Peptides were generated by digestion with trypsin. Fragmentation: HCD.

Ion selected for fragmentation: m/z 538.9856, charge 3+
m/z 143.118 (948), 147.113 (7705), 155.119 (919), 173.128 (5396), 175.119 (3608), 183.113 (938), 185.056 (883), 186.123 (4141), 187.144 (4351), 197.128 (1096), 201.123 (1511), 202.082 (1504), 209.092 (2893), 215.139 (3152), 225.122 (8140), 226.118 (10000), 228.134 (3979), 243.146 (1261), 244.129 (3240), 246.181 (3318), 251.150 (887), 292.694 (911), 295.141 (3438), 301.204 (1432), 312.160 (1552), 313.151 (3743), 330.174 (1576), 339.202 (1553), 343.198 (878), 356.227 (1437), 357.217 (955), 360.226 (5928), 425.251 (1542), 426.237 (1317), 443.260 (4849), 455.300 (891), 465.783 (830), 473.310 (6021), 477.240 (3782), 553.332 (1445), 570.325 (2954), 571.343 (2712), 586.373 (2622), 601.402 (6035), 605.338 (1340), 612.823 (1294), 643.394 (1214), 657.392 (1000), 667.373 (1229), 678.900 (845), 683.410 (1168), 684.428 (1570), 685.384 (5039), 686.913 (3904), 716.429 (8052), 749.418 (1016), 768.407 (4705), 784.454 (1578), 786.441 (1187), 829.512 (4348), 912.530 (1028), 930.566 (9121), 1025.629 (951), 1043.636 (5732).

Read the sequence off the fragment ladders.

Precursor record: m/z 538.9856 | charge 3+ | neutral mass 1613.935 Da.

Reading from the C-terminal end, the y series starts at water plus a proton (19.018):
y1 147.113: +128.095 = K
y2 246.181: +99.068 = V
y3 360.226: +114.045 = N
y4 473.310: +113.084 = L/I
y5 601.402: +128.092 = K
y6 716.429: +115.027 = D
y7 829.512: +113.083 = L/I
y8 930.566: +101.054 = T
y9 1043.636: +113.070 = L/I
How far from the last y ion to MH+? 571.31 = unidentified residues

Here is the b series, read from the N-terminus and starting from a proton (1.007):
b(n) 685.384: +684.377 = unidentified residues
b(n) 786.441: +101.057 = T

These singly charged ions give only part of the sequence: <571.31>LTLDKLNVK. L = Leu or Ile.

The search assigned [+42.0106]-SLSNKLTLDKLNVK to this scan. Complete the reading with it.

The gap of 571.31 is [+42.0106]-SLSNK, calculated 571.297.
The peptide's calculated mass is 1613.935 Da.

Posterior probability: 99%
Peak annotations: 147.113 is y1; 173.128 is int(LS-CO); 183.113 is int(LS-H2O); 201.123 is int(LS); 202.082 is int(SN); 215.139 is a2; 225.122 is b2-H2O; 228.134 is int(LN); 243.146 is int(NK); 244.129 is int(DK); 246.181 is y2; 292.694 is y5-NH3²⁺; 301.204 is y5²⁺; 312.160 is b3-H2O; 330.174 is int(SNK); 343.198 is b6²⁺; 356.227 is int(NKL); 360.226 is y3; 443.260 is int(LSNK); 455.300 is y4-H2O; 465.783 is y8²⁺; 473.310 is y4; 586.373 is y10²⁺; 601.402 is y5; 643.394 is y11²⁺; 657.392 is a6; 667.373 is b6-H2O; 685.384 is b6; 686.913 is y12²⁺; 716.429 is y6; 786.441 is b7; 829.512 is y7; 930.566 is y8; 1025.629 is y9-H2O; 1043.636 is y9